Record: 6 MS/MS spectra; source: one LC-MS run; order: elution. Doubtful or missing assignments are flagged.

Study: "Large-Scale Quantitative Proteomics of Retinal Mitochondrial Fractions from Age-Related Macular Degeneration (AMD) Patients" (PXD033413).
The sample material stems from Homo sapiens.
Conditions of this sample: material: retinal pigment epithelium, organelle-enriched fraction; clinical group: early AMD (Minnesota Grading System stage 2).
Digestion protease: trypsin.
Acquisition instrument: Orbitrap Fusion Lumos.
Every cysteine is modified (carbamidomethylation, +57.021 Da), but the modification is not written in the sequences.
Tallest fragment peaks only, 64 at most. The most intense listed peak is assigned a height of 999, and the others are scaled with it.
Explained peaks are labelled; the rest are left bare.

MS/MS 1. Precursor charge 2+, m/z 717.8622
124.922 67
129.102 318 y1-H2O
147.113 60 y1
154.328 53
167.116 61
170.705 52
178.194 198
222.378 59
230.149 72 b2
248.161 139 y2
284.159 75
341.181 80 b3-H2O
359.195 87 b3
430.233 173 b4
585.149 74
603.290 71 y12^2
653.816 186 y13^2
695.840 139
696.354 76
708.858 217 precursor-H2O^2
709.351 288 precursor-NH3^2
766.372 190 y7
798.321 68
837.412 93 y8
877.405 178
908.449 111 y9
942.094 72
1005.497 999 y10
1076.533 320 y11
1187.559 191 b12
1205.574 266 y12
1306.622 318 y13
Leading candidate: KTEAPAAPAAQETK and a sodium ion in place of a proton (+21.982 Da), position not fixed by the fragments (fairly confident)
Species: Homo sapiens

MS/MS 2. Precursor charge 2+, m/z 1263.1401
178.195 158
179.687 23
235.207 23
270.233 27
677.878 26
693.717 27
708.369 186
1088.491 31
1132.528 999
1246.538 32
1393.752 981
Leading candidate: no confident match

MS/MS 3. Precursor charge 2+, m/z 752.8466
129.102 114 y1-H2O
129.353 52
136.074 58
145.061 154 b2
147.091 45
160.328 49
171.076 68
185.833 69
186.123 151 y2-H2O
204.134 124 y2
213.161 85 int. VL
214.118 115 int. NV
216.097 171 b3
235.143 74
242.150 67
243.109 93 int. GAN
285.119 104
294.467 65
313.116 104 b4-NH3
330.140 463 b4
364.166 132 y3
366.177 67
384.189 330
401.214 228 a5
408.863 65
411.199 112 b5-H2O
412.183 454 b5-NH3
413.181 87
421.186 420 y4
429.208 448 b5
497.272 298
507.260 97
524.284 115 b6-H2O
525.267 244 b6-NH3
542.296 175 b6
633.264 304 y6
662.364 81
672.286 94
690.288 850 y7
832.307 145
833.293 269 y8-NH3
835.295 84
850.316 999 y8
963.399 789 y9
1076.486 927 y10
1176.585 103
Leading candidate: SGANVLICGPN[+0.9840]GCGK (confident)
Formula: C60H101N19O22S2; Species: Homo sapiens

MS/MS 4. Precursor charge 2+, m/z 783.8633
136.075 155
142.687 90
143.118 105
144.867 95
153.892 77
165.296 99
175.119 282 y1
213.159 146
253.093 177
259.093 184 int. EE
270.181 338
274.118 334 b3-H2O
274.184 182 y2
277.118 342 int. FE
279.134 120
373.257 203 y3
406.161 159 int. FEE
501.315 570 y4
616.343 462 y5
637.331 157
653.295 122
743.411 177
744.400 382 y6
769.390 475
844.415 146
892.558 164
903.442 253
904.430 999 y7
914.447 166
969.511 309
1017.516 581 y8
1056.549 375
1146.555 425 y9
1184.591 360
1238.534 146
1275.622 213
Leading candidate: GSFEELCQN[+0.9840]QVVR (confident)
Formula: C65H103N19O24S; Species: Homo sapiens

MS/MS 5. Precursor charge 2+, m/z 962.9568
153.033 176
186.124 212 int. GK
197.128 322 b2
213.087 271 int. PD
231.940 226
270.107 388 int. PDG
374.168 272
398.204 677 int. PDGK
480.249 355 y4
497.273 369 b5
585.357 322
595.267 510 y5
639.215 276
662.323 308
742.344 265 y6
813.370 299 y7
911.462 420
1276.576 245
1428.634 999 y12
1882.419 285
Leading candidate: VPDGKPENQFAFN[+0.9840]GEFK (fairly confident)
Formula: C88H125N21O28; Species: Homo sapiens

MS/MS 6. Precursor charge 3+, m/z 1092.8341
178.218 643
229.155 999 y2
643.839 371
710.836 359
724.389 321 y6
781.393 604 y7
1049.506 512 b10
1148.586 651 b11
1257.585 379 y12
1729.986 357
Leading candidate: GLTEGLHGFHVHEFGDNTAGCTSAGPHFNPL (tentative)